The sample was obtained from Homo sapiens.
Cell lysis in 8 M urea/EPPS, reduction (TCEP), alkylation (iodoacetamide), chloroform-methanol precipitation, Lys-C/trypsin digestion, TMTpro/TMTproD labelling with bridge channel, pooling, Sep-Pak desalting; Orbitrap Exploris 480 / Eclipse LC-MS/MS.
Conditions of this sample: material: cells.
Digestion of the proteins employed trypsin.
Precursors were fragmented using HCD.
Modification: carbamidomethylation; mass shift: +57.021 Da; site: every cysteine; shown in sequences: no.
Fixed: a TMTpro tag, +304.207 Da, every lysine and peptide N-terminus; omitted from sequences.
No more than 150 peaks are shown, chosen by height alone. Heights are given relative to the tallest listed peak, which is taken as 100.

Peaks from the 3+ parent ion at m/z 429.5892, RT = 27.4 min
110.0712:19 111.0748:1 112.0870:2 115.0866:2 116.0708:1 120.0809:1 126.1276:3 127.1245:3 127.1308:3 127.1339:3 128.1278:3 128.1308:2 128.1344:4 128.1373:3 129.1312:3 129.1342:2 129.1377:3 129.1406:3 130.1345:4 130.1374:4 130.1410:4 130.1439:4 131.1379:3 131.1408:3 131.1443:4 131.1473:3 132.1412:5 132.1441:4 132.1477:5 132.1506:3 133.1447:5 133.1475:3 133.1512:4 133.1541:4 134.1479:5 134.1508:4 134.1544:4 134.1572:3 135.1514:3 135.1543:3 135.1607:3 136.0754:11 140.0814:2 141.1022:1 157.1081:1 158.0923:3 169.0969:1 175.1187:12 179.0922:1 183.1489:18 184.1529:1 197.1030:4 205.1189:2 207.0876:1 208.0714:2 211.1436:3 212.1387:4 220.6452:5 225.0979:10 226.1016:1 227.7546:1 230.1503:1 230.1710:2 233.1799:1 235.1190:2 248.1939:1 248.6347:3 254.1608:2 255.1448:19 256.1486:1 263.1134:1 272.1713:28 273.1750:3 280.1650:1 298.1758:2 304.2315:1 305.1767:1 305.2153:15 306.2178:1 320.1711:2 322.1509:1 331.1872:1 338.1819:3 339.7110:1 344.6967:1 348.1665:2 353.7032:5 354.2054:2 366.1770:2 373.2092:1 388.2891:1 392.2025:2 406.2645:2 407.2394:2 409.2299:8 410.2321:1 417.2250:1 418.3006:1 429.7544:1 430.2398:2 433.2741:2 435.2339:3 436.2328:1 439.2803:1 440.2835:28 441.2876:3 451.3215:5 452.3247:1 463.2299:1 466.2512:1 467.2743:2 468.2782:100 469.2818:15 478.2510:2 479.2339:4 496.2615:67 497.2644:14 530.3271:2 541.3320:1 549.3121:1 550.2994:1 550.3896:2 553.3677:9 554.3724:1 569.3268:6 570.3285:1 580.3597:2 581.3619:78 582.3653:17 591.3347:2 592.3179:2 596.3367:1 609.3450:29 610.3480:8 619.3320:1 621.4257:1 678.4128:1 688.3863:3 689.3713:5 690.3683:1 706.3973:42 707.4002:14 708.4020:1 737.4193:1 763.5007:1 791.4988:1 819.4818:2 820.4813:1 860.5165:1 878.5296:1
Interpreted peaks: {"175.1187": "y1", "272.1713": "y2", "409.2299": "y3", "205.1189": "y3^2", "496.2615": "y4", "248.6347": "y4^2", "609.3450": "y5", "305.1767": "y5^2", "706.3973": "y6", "353.7032": "y6^2", "819.4818": "y7", "468.2782": "b1", "581.3619": "b2", "678.4128": "b3", "791.4988": "b4", "878.5296": "b5", "157.1081": "y1-H2O", "158.0923": "y1-NH3", "254.1608": "y2-H2O", "255.1448": "y2-NH3", "392.2025": "y3-NH3", "478.2510": "y4-H2O", "479.2339": "y4-NH3", "591.3347": "y5-H2O", "592.3179": "y5-NH3", "688.3863": "y6-H2O", "689.3713": "y6-NH3", "344.6967": "y6-H2O^2", "860.5165": "b5-H2O", "440.2835": "a1", "553.3677": "a2", "763.5007": "a4", "183.1489": "internal-LP-CO", "197.1030": "internal-SH-CO", "207.0876": "internal-SH-H2O", "211.1436": "internal-LP", "225.0979": "internal-SH", "235.1190": "internal-HP", "280.1650": "internal-PIS-H2O", "298.1758": "internal-PIS", "320.1711": "internal-ISH-H2O", "322.1509": "internal-SHP", "338.1819": "internal-ISH", "435.2339": "internal-PISH", "110.0712": "Imm-H", "112.0870": "Imm-R-NH3", "136.0754": "Imm-Y", "305.2153": "whole tag", "126.1276": "tag reporter", "127.1245": "tag reporter", "127.1308": "tag reporter", "127.1339": "tag reporter", "128.1278": "tag reporter", "128.1308": "tag reporter", "128.1344": "tag reporter", "128.1373": "tag reporter", "129.1312": "tag reporter", "129.1342": "tag reporter", "129.1377": "tag reporter", "129.1406": "tag reporter", "130.1345": "tag reporter", "130.1374": "tag reporter", "130.1410": "tag reporter", "130.1439": "tag reporter", "131.1379": "tag reporter", "131.1408": "tag reporter", "131.1443": "tag reporter", "131.1473": "tag reporter", "132.1412": "tag reporter", "132.1441": "tag reporter", "132.1477": "tag reporter", "132.1506": "tag reporter", "133.1447": "tag reporter", "133.1475": "tag reporter", "133.1512": "tag reporter", "133.1541": "tag reporter", "134.1479": "tag reporter", "134.1508": "tag reporter", "134.1544": "tag reporter", "134.1572": "tag reporter", "135.1514": "tag reporter", "135.1543": "tag reporter", "135.1607": "tag reporter", "111.0748": "Imm-H 13C", "184.1529": "internal-LP-CO 13C", "226.1016": "internal-SH 13C", "256.1486": "y2-NH3 13C", "273.1750": "y2 13C", "306.2178": "whole tag 13C", "354.2054": "y6^2 13C", "410.2321": "y3 13C", "436.2328": "internal-PISH 13C", "441.2876": "a1 13C", "469.2818": "b1 13C", "497.2644": "y4 13C", "554.3724": "a2 13C", "582.3653": "b2 13C", "610.3480": "y5 13C", "690.3683": "y6-NH3 13C", "707.4002": "y6 13C", "708.4020": "y6 13C2", "820.4813": "y7 13C"}
Sequence: YLPISHPR
Certainty: 99%
Calculated mass: 1285.7467 Da
Precursor mass error: -0.8 ppm
Cleavages seen: 7 of 7
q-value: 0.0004
Protein: Protein RRP5 homolog (PDCD11, Q14690)
Order not shown by the fragments: none